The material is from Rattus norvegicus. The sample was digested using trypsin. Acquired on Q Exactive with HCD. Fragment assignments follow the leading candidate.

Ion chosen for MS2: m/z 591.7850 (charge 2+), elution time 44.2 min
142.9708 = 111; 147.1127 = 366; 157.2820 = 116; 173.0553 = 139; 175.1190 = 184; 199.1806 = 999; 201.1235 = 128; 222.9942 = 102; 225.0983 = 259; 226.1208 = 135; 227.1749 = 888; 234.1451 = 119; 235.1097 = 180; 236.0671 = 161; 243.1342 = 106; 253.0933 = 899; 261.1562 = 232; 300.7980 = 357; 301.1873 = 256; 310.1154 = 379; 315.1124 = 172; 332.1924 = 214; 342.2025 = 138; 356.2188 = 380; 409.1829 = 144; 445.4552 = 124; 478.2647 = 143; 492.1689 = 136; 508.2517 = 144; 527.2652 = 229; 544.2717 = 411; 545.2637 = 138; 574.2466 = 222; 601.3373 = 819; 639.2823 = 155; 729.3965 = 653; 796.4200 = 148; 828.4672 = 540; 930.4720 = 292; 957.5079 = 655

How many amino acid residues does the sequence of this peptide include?
It contains 11 residues.

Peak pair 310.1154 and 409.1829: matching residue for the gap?
Measured gap 99.0675 versus residue mass 99.0684: a match to valine (V).

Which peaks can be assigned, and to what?
147.1127 is y1 | 261.1562 is y2 | 332.1924 is y3 | 544.2717 is y5 | 930.4720 is y9 | 253.0933 is b2 | 310.1154 is b3 | 409.1829 is b4 | 508.2517 is b5 | 236.0671 is b2-NH3 | 225.0983 is a2

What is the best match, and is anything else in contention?
N(+0.98)HGVVMPDANK (prob. 95%)

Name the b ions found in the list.
b2, b3, b4 and b5.